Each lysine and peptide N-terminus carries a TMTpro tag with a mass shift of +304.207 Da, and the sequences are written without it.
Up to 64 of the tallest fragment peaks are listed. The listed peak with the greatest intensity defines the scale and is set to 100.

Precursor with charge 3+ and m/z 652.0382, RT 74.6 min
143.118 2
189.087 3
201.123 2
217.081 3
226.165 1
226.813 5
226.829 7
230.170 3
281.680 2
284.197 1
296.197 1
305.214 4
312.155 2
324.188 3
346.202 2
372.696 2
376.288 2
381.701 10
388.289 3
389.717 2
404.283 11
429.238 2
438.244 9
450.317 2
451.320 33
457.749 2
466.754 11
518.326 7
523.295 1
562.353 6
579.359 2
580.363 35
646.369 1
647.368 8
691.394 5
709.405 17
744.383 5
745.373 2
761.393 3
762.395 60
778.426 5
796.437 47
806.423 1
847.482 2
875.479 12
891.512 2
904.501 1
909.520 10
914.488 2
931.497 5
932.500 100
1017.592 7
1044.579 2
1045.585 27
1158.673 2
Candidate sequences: {"VNEDLGLLSEEK": "99%"}
Molecular formula: C73[13C]14H146N16[15N]4O29
Monoisotopic mass: 1953.0916 Da
Error: +0.6 ppm
Explained intensity: 85%
Bond coverage: 11 of 11
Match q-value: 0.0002
Observed mass: 1953.093 Da
Matched peaks:
143.118 2 unknown
189.087 3 internal SE-CO
201.123 2 internal LS
217.081 3 internal SE
226.165 1 y1++
226.813 5 unknown
226.829 7 unknown
230.170 3 unknown
281.680 2 y2-H2O++
284.197 1 internal LGL
296.197 1 unknown
305.214 4 cleaved tag
312.155 2 unknown
324.188 3 unknown
346.202 2 y3-H2O++
372.696 2 unknown
376.288 2 a1+
381.701 10 unknown
388.289 3 unknown
389.717 2 y4-H2O++
404.283 11 b1+
429.238 2 unknown
438.244 9 unknown
450.317 2 unknown
451.320 33 y1+
457.749 2 unknown
466.754 11 unknown
518.326 7 b2+
523.295 1 unknown
562.353 6 y2-H2O+
579.359 2 unknown
580.363 35 y2+
646.369 1 precursor-NH3+++
647.368 8 b3+
691.394 5 y3-H2O+
709.405 17 y3+
744.383 5 b4-H2O+
745.373 2 b4-NH3+
761.393 3 unknown
762.395 60 b4+
778.426 5 y4-H2O+
796.437 47 y4+
806.423 1 unknown
847.482 2 a5+
875.479 12 b5+
891.512 2 y5-H2O+
904.501 1 a6+
909.520 10 y5+
914.488 2 b6-H2O+
931.497 5 unknown
932.500 100 b6+
1017.592 7 a7+
1044.579 2 unknown
1045.585 27 b7+
1158.673 2 b8+

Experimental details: The peptides come from proteins digested with trypsin. The peptides were measured on Orbitrap Fusion Lumos.